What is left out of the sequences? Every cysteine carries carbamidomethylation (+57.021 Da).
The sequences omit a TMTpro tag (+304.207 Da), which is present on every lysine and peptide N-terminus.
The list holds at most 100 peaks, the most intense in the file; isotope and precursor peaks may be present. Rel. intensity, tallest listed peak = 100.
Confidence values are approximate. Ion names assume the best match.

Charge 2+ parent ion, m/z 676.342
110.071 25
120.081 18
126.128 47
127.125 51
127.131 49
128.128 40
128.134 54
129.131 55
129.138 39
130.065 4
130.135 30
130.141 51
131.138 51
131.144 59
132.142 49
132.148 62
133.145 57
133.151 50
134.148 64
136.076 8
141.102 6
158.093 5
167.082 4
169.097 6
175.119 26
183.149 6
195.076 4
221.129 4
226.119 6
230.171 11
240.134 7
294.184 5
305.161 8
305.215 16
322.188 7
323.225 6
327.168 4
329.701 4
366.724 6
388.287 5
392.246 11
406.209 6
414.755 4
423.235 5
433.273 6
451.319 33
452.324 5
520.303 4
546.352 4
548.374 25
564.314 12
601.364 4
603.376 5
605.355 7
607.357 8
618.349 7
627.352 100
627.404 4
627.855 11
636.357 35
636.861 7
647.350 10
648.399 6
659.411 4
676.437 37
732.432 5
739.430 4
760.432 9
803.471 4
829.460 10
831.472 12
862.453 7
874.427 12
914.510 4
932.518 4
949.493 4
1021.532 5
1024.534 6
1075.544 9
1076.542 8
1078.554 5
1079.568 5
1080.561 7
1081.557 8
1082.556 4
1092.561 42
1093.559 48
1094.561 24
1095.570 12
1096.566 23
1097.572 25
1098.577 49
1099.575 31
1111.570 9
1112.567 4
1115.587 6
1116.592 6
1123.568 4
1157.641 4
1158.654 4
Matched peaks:
m/z 175.119: y(1)+ +R
m/z 322.188: y(2)+ +F
m/z 423.235: y(3)+ +T
m/z 607.357: y(5)+ +LA
m/z 392.246: b(1)+ +S
m/z 158.093: y(1)-NH3+
m/z 305.161: y(2)-NH3+
m/z 406.209: y(3)-NH3+
m/z 862.453: y(7)-H3PO4+
m/z 647.350: b(3)-H3PO4+
m/z 760.432: b(4)-H3PO4+
m/z 831.472: b(5)-H3PO4+
m/z 932.518: b(6)-H3PO4+
m/z 627.352: precursor-H3PO4++
m/z 120.081: F immonium
m/z 305.215: intact tag
m/z 126.128: reporter
m/z 127.125: reporter
m/z 127.131: reporter
m/z 128.128: reporter
m/z 128.134: reporter
m/z 129.131: reporter
m/z 129.138: reporter
m/z 130.135: reporter
m/z 130.141: reporter
m/z 131.138: reporter
m/z 131.144: reporter
m/z 132.142: reporter
m/z 132.148: reporter
m/z 133.145: reporter
m/z 133.151: reporter
m/z 134.148: reporter
m/z 627.855: precursor-H3PO4++ isotope
Candidate: SWS(ph)LATFR
Reliability: confident
PTMs: phosphorylation on S3
Protein match: Plectin (PLEC, Q15149)
Precursor neutral mass: 1350.669 Da
Residues the ladder does not order: W2-S3, L4-A5

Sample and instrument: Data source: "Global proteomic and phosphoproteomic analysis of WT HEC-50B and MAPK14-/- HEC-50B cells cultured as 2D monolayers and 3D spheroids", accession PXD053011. This sample is of Homo sapiens origin. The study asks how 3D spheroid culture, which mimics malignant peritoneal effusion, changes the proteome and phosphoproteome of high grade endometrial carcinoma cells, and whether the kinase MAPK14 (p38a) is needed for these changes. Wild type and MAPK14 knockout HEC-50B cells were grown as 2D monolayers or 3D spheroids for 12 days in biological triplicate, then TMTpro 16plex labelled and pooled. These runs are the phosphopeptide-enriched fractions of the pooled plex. Recorded for this sample: strain: HEC-50B; material: cells; time: 12 days culture; extract: phosphopeptides (Fe-NTA enrichment); mixed conditions: wild type and MAPK14 knockout, 2D monolayer and 3D spheroid; fraction: 4. Proteins were subjected to digestion with trypsin. Tandem mass spectra were obtained on Orbitrap Exploris 480 by means of HCD fragmentation.